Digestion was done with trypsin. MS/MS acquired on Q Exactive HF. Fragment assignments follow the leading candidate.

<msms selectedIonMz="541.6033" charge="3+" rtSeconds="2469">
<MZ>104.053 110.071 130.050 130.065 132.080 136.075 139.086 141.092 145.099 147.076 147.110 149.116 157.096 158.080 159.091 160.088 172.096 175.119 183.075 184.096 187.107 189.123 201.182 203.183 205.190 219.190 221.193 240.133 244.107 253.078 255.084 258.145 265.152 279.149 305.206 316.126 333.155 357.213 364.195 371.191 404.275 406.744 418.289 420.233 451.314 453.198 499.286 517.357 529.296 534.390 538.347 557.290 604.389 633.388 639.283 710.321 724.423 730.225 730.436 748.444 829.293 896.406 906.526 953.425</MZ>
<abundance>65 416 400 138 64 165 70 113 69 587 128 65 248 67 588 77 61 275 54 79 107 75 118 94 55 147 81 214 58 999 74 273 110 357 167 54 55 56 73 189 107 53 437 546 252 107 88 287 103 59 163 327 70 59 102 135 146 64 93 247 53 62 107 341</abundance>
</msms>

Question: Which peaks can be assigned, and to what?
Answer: y1 175.12, y3 453.20, y4 639.28, y5 710.32, y6 896.41, y7 953.43, b1 420.23, b2 557.29, b2++ 279.15, a2 529.30, immonium H 110.07, immonium Y 136.08, immonium W 159.09

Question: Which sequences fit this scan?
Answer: [+304.2054]-DHIGWAWYDR
P(correct): 0.99

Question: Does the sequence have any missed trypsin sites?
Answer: None.

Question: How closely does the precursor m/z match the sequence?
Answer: Theoretical m/z 541.6054; mass error -3.9 ppm.

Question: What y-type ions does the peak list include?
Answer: y1, y3, y4, y5, y6 and y7.